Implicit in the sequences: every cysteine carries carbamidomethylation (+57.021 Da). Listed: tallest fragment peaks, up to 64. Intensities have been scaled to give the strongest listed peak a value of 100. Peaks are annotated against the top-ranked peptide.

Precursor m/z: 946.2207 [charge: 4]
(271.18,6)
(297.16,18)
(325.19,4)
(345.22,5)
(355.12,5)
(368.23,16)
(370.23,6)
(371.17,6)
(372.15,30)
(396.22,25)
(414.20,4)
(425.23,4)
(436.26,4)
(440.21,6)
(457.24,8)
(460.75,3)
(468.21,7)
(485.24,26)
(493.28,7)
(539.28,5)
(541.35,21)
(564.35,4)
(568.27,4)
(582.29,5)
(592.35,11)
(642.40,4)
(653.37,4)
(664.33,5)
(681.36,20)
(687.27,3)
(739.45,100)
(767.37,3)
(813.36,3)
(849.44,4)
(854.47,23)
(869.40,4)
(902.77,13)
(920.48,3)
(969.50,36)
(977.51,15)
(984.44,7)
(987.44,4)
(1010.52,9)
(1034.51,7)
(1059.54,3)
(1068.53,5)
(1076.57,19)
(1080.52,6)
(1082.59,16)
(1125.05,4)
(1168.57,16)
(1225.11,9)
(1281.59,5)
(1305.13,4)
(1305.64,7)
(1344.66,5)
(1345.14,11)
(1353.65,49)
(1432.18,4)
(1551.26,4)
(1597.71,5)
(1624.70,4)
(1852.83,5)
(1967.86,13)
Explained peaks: 345.22 is y3 +VAR, 541.35 is y5 +PV, 271.18 is y5^2, 642.40 is y6 +T, 739.45 is y7 +P, 370.23 is y7^2, 854.47 is y8 +D, 969.50 is y9 +D, 1082.59 is y10 +I, 1010.52 is y19^2, 1125.05 is y21^2 +ND, 1168.57 is y22^2 +S, 1225.11 is y23^2 +I, 1305.13 is y24^2 +C, 1353.65 is y25^2 +P, 902.77 is y25^3, 1551.26 is y30^2, 1034.51 is y30^3, 372.15 is b4, 485.24 is b5 +L, 582.29 is b6 +P, 681.36 is b7 +V, 849.44 is b9 +PA, 920.48 is b10 +A, 977.51 is b11 +G, 1076.57 is b12 +V, 1344.66 is y25-18^2, 1345.14 is y25-17^2, 355.12 is b4-17, 468.21 is b5-17, 664.33 is b7-17, 1059.54 is b12-17, 457.24 is a5, 297.16 is int PAAG, 325.19 is int AGVP, 371.17 is int PCI, 396.22 is int PAAGV, 436.26 is int PVPAA, 493.28 is int PVPAAG, 687.27 is int PCISND, 1305.64 is y24^2 isotope
What it could be:
  NAADLPVPAAGVPCISNDSFRFGANSAIDDPTPVVAR | 99%
Calculated mass: 3780.8530 Da
Share of listed intensity explained: 82%
Protein: Type IV major pilin protein PilA (pilA, Q59589)
Location: 101-137
Observed mass: 3780.854 Da
Order not fixed by the main ion series: N1-D4, P8-A9, N17-D18, S19-A27, P33-V34, V35-R37

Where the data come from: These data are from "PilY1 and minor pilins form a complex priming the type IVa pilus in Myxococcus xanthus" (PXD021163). The sample was obtained from Myxococcus xanthus DK 1622. Experimental condition: strain: DK1622 derivative. Proteins were proteolysed with trypsin. The instrument used was Q Exactive.